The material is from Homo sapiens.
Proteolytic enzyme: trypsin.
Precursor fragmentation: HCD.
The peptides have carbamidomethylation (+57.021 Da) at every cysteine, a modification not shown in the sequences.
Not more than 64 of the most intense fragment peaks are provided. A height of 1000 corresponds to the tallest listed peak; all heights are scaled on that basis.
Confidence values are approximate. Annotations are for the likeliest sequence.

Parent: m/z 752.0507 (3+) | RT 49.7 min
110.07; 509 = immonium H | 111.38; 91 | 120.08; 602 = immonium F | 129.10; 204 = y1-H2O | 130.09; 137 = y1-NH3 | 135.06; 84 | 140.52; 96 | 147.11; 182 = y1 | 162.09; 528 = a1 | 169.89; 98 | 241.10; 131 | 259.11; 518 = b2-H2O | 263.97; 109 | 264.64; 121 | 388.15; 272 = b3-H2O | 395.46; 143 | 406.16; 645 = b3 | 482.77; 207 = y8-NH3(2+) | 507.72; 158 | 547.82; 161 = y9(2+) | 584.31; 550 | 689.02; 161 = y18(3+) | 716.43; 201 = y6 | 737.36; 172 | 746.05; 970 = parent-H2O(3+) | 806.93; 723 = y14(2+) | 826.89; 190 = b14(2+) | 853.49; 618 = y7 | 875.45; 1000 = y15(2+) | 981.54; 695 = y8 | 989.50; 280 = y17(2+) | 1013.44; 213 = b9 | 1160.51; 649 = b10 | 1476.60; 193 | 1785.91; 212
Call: (+42.01)-FSEVHGAENFIQHNLQTLK (almost certain)
Backbone bonds with an ion: 12 of 18; Protein match: Lysophosphatidic acid receptor 6 (LPAR6, P43657); Protein's organism: Homo sapiens; Neutral mass: 2253.130 Da; Stretches of unproven order: G6-N9, L15-L18